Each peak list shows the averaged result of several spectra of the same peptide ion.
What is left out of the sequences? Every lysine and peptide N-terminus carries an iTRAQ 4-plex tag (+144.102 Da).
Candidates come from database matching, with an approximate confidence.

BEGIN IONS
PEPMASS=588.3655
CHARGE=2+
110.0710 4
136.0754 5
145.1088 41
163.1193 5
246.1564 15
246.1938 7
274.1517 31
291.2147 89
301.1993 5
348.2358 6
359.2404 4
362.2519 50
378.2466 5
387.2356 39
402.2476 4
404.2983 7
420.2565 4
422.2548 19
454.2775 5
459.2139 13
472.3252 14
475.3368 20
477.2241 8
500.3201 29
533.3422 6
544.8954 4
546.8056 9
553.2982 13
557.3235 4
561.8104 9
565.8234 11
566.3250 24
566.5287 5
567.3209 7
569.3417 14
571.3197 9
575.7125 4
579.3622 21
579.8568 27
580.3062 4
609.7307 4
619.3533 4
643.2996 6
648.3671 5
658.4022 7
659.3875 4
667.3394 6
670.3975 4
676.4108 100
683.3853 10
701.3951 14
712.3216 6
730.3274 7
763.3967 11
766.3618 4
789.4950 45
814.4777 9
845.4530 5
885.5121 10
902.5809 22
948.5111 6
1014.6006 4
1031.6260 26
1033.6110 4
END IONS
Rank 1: EIISNLAK (0.99)
Formula: C47[13C]6H94N12[15N]2O15
Share of listed intensity explained: 67%
Bond coverage: 6 of 7
Residues the ladder does not order: S4-N5
Assigned peaks: 291.2147 = y_1; 362.2519 = y_2; 475.3368 = y_3; 676.4108 = y_5; 789.4950 = y_6; 902.5809 = y_7; 274.1517 = b_1; 387.2356 = b_2; 500.3201 = b_3; 701.3951 = b_5; 814.4777 = b_6; 885.5121 = b_7; 658.4022 = y_5-H2O; 659.3875 = y_5-NH3; 569.3417 = b_4-H2O; 683.3853 = b_5-H2O; 246.1564 = a_1; 359.2404 = a_2; 472.3252 = a_3; 579.3622 = precursor-H2O++; 579.8568 = precursor-NH3++; 145.1088 = intact tag

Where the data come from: The biological material was derived from Plasmodium falciparum. Fragmentation | HCD.